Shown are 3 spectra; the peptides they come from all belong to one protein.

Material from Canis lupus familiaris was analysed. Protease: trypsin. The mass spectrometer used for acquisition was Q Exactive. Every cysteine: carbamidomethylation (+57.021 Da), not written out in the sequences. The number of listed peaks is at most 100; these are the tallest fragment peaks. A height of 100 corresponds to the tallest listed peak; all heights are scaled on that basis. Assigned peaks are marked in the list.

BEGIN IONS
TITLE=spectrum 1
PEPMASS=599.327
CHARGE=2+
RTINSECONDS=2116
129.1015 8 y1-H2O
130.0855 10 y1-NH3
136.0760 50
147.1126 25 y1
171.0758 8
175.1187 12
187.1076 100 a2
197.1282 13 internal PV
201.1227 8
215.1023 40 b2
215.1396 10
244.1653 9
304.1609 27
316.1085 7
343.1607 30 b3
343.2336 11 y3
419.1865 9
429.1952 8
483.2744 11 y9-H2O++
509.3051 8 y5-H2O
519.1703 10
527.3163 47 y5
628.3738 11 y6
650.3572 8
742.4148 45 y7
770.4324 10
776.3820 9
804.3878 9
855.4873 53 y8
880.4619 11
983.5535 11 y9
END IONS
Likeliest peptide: DVQINTPSPVK
Confidence in the match: 0.99
Other candidates: n/a

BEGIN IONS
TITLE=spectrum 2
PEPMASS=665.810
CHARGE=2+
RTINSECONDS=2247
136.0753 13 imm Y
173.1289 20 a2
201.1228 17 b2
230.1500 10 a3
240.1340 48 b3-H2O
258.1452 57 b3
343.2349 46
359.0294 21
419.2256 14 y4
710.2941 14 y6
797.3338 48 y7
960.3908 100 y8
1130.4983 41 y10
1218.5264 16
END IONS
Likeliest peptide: ISGIYSCMASNK
Confidence in the match: 0.99
Other candidates: n/a

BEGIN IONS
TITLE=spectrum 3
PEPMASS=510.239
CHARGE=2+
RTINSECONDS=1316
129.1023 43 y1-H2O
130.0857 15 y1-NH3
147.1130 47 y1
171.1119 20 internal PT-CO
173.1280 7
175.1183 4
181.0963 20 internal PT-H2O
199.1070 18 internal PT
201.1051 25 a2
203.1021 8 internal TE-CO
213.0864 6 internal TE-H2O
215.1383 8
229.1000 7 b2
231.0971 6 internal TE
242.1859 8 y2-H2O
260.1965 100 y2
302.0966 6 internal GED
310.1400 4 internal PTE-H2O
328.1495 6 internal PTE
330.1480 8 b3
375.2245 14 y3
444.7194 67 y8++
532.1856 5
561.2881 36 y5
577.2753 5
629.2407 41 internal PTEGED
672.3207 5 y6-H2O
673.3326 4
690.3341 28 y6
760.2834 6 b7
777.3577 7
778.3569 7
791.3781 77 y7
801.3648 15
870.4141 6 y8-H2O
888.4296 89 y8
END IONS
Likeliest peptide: MPTEGEDLK
Confidence in the match: 0.99
Other candidates: n/a

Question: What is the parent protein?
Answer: Vascular endothelial growth factor receptor 1 (FLT1, A0A8C0NYS8).

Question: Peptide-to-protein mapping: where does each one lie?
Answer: DVQINTPSPVK (231-241), ISGIYSCMASNK (529-540), MPTEGEDLK (566-574).

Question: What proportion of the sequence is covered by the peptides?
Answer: Coverage = 32/1337 residues = 2%.